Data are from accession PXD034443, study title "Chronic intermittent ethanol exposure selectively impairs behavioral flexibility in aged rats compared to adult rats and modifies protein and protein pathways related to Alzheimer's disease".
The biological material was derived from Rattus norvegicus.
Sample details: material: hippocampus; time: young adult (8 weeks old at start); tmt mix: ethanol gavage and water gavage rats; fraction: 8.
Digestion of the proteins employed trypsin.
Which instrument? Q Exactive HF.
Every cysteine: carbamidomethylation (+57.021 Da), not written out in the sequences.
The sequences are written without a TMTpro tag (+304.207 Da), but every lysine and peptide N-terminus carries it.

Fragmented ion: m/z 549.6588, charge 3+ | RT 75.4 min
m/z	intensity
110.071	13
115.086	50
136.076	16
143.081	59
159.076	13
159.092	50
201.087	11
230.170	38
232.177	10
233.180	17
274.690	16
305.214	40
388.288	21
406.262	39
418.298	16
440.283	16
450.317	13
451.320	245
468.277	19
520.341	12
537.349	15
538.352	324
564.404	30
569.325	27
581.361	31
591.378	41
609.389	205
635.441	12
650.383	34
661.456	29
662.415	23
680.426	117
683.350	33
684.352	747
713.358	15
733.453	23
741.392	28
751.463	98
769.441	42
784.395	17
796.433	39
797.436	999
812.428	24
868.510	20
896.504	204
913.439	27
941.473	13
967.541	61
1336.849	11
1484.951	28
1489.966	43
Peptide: TYDLVAAASK
Match confidence: 99%
Mods: only the fixed ones
Formula: C62[13C]14H125N13[15N]4O22
Precursor mass error: +0.6 ppm
Backbone bonds with an ion: 9 of 9
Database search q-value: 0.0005
Precursor neutral mass: 1645.955 Da
Peaks accounted for:
mz,ion
797.436,b(4)
684.352,b(3)
538.352,y(2)
451.320,y(1)
609.389,y(3)
896.504,b(5)
680.426,y(4)
751.463,y(5)
967.541,b(6)
143.081,int. AA
115.086,int. AA-CO
769.441,a(4)
591.378,y(3)-H2O
305.214,whole tag
406.262,b(1)
569.325,b(2)
662.415,y(4)-H2O
733.453,y(5)-H2O
868.510,a(5)
136.076,immonium Y
159.076,int. AS
520.341,y(2)-H2O